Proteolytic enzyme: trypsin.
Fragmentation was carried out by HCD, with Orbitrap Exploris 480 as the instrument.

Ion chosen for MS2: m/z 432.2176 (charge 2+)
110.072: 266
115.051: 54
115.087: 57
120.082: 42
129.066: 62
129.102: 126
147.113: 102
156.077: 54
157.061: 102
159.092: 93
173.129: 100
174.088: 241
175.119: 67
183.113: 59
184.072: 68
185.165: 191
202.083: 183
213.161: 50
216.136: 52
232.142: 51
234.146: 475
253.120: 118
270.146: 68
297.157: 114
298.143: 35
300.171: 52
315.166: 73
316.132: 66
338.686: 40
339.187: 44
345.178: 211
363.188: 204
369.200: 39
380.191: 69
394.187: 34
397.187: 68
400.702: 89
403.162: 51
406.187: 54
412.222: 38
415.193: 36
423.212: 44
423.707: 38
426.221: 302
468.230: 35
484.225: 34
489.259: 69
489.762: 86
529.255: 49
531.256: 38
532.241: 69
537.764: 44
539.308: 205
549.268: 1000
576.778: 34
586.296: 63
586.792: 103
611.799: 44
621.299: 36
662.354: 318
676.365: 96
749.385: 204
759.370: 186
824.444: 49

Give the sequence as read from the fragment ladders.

A precursor at m/z 432.2176 with charge 2+ means a neutral mass of 862.421 Da.

y series | from C-terminus | start H2O + H+ (19.018):
y1 147.113: +128.095 = K
y2 234.146: +87.033 = S
y3 363.188: +129.042 = E
y4 549.268: +186.080 = W
y5 662.354: +113.086 = L/I
y6 749.385: +87.031 = S
From the final y ion to the whole peptide (MH+): 114.04 = N

b ions: N-terminus first, starting mass one proton (1.007):
b2 202.083: +201.076 = a gap consistent with N + S
b3 315.166: +113.083 = L/I

The matching peptide is NSIWESK; 862.418 Da is its calculated mass. The steps do not tell L from I, so the letters chosen there are not shown by the ladders.

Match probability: 99%
Labelled peaks:
ion	m/z
y4	549.268
y2	234.146
y5	662.354
a2	174.088
y3-H2O	345.178
y6	749.385
y3	363.188
b2	202.083
y1-H2O	129.102
b3-H2O	297.157
y1	147.113
imm(W)	159.092
b3	315.166
y4-NH3	532.241
b2-H2O	184.072
int(WE)	316.132
int(IW)	300.171
y2-H2O	216.136
int(WES)	403.162
parent-H2O^2	423.212
parent-NH3^2	423.707
y4-H2O	531.256
b3-NH3	298.143
b4-NH3	484.225
Probably co-isolated: VILEHTSANPNGPFHIGHGR, charge 5, m/z 431.43; its peaks: y1 175.119, b2 213.161, y2 232.142, y3 369.200, y4 426.221, y5 539.308, y6 676.365